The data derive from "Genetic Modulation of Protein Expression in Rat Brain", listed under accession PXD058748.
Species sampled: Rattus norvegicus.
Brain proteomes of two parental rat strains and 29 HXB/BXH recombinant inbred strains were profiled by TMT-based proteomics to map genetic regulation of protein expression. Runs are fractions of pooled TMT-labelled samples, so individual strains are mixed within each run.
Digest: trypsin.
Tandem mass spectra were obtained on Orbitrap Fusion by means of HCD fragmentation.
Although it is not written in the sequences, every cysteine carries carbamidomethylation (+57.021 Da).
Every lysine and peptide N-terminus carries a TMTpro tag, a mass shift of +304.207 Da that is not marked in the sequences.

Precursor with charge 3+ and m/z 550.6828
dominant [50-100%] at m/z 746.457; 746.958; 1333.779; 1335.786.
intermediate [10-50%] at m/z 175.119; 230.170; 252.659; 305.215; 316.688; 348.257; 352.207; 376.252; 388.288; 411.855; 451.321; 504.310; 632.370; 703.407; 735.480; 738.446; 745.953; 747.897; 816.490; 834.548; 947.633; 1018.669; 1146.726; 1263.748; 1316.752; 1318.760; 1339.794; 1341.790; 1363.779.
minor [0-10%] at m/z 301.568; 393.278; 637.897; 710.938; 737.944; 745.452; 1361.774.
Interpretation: AQQALVQKR (firm)
PTMs: only the fixed ones
Formula: C60[13C]14H130N18[15N]4O19
Monoisotopic mass: 1649.0234 Da
Mass error: +1.9 ppm
Matched intensity: 30%
From protein: ATP synthase peripheral stalk subunit b, mitochondrial (Atp5pb, P19511)
Location: 155-163
Measured neutral mass: 1649.027 Da
Stretches of unproven order: Q7-K8
Assigned peaks: {"y1": 175.119, "intact tag": 305.215, "a1": 348.257, "b1": 376.252, "b2": 504.310, "b3": 632.370, "y8++": 637.897, "b4": 703.407, "y3": 735.480, "b5": 816.490, "y4": 834.548, "y5": 947.633, "y6": 1018.669, "y7": 1146.726}